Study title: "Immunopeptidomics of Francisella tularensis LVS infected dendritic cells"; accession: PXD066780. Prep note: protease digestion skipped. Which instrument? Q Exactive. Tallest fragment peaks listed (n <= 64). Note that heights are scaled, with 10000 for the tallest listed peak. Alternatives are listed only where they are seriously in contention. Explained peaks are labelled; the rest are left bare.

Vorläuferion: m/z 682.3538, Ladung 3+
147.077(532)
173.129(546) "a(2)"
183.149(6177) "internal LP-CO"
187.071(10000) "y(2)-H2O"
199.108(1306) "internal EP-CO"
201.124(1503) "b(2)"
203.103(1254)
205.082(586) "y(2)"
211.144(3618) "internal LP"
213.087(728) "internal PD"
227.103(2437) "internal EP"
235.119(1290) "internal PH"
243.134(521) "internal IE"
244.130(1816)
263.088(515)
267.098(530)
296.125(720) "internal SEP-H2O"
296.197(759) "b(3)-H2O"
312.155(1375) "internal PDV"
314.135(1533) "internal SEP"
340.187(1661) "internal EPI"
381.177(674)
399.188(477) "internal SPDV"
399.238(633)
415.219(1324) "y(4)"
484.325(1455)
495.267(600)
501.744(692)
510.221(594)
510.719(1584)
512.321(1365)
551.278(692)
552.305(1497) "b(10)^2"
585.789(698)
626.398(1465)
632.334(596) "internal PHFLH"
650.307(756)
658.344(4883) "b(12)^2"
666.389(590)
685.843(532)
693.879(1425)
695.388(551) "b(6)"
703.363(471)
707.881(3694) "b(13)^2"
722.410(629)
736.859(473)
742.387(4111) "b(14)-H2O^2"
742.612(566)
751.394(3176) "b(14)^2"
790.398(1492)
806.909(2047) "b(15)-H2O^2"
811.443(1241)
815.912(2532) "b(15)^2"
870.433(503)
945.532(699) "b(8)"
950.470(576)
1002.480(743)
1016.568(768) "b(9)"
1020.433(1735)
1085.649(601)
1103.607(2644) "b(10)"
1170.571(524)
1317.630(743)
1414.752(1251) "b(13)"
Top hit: ISLPHFLHASPDVSEPIEG
P(correct): 90%
PTMs: none
Elemental formula: C93H141N23O29
Monoisotopic mass: 2044.0266 Da
Mass error: +6.4 ppm
Share of listed intensity explained: 69%
Cleavages seen: 10 of 18
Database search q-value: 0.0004
Protein match: Platelet glycoprotein 4 (Cd36, Q08857)
Residues: 341-359
Species: Mus musculus
Measured neutral mass: 2044.040 Da
Order not shown by the fragments: I1-S2, L3-F6, L7-H8, P11-D12, P16-I17, E18-G19